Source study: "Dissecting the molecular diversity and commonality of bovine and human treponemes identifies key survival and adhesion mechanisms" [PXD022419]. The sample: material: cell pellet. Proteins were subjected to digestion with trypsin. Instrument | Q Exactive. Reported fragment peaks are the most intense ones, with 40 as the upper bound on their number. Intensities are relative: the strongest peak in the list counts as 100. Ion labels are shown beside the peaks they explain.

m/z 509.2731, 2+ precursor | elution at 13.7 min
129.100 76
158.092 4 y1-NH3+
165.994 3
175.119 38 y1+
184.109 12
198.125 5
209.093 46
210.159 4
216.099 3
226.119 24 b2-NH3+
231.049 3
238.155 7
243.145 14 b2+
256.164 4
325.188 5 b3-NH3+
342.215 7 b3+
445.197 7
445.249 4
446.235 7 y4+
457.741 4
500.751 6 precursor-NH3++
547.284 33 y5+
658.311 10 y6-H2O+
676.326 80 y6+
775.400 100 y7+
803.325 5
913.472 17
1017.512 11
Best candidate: NKVETAAER
Assignment confidence: 0.99
Molecular formula: C41H72N14O16; Monoisotopic mass: 1016.5251 Da